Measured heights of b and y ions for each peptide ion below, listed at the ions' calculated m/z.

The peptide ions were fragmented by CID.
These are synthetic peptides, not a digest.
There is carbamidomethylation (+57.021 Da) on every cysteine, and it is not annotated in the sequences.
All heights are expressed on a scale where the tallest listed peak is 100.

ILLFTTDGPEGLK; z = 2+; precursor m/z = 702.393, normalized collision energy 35
```text
[227.175,27] [b2]
[317.218,7] [y3]
[340.259,25] [b3]
[459.232,13] [y9^2]
[487.328,14] [b4]
[532.767,3] [y10^2]
[543.314,13] [y5]
[588.376,9] [b5]
[589.309,55] [y11^2]
[600.335,48] [y6]
[645.851,9] [y12^2]
[689.423,6] [b6]
[715.362,33] [y7]
[804.450,25] [b7]
[816.410,54] [y8]
[861.472,4] [b8]
[917.457,100] [y9]
[1064.526,88] [y10]
[1087.567,6] [b10]
[1144.589,2] [b11]
[1177.610,60] [y11]
[1257.672,8] [b12]
[1290.694,2] [y12]
```

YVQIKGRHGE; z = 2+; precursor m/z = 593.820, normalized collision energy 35
```text
[263.139,15] [b2]
[316.692,1] [b5^2]
[342.141,14] [y3]
[391.198,64] [b3]
[398.725,3] [y7^2]
[462.754,35] [y8^2]
[491.783,22] [b8^2]
[498.242,8] [y4]
[504.282,15] [b4]
[512.288,22] [y9^2]
[520.293,31] [b9^2]
[555.263,100] [y5]
[632.377,3] [b5]
[683.358,79] [y6]
[689.398,3] [b6]
[796.442,51] [y7]
[845.499,14] [b7]
[924.501,24] [y8]
[982.558,1] [b8]
```

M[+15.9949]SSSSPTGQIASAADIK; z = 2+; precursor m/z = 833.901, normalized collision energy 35
```text
[235.075,1] [b2]
[260.197,5] [y2]
[322.107,3] [b3]
[375.224,6] [y3]
[409.139,1] [b4]
[446.261,7] [y4]
[496.171,5] [b5]
[517.298,8] [y5]
[586.320,8] [y12^2]
[604.330,23] [y6]
[629.836,2] [y13^2]
[673.352,3] [y14^2]
[675.367,28] [y7]
[694.271,2] [b7]
[716.868,8] [y15^2]
[751.293,3] [b8]
[788.451,19] [y8]
[879.351,4] [b9]
[916.510,5] [y9]
[973.531,15] [y10]
[992.435,9] [b10]
[1063.472,10] [b11]
[1074.579,4] [y11]
[1150.505,4] [b12]
[1171.632,100] [y12]
[1221.542,4] [b13]
[1258.664,16] [y13]
[1292.579,6] [b14]
[1345.696,15] [y14]
[1407.606,14] [b15]
[1432.728,4] [y15]
[1519.760,1] [y16]
[1520.690,6] [b16]
```

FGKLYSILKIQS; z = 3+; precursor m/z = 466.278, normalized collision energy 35
```text
[205.097,1] [b2]
[234.108,2] [y2]
[294.689,20] [y5^2]
[305.173,4] [b5^2]
[333.192,13] [b3]
[347.193,3] [y3]
[348.689,12] [b6^2]
[351.231,17] [y6^2]
[394.747,8] [y7^2]
[405.231,31] [b7^2]
[446.276,8] [b4]
[475.287,31] [y4]
[476.279,8] [y8^2]
[525.821,3] [b9^2]
[532.821,1] [y9^2]
[582.363,13] [b10^2]
[588.372,100] [y5]
[596.869,4] [y10^2]
[609.340,13] [b5]
[625.379,11] [y11^2]
[646.392,67] [b11^2]
[696.372,35] [b6]
[701.456,8] [y6]
[788.488,3] [y7]
[809.456,21] [b7]
[922.540,3] [b8]
```

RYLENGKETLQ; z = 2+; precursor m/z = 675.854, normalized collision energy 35
```text
[260.160,21] [y2]
[320.172,10] [b2]
[361.208,5] [y3]
[367.185,5] [b6^2]
[431.233,5] [b7^2]
[433.256,50] [b3]
[459.730,4] [y8^2]
[490.251,6] [y4]
[495.754,40] [b8^2]
[516.272,3] [y9^2]
[546.278,29] [b9^2]
[562.298,100] [b4]
[597.804,3] [y10^2]
[602.820,97] [b10^2]
[618.346,10] [y5]
[733.363,50] [b6]
[789.410,22] [y7]
[861.458,76] [b7]
[918.453,4] [y8]
[990.500,59] [b8]
[1031.537,4] [y9]
[1091.548,23] [b9]
[1194.600,4] [y10]
[1204.632,49] [b10]
```

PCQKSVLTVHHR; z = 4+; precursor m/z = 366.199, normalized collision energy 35
```text
[156.593,5] [y2^2]
[175.119,26] [y1]
[183.440,1] [y4^3]
[225.122,21] [y3^2]
[254.817,3] [y6^3]
[257.626,8] [b4^2]
[258.091,12] [b2]
[274.656,10] [y4^2]
[287.840,8] [y7^3]
[301.142,11] [b5^2]
[312.178,34] [y2]
[316.851,11] [y8^3]
[325.180,15] [y5^2]
[350.676,15] [b6^2]
[359.549,3] [y9^3]
[381.722,100] [y6^2]
[384.206,14] [b10^3]
[386.149,14] [b3]
[402.235,4] [y10^3]
[407.218,9] [b7^2]
[429.892,19] [b11^3]
[431.256,30] [y7^2]
[449.237,57] [y3]
[455.579,29] [y11^3]
[457.742,7] [b8^2]
[474.772,36] [y8^2]
[507.276,4] [b9^2]
[514.244,41] [b4]
[538.820,2] [y9^2]
[548.305,8] [y4]
[575.805,16] [b10^2]
[649.353,7] [y5]
[762.437,1] [y6]
```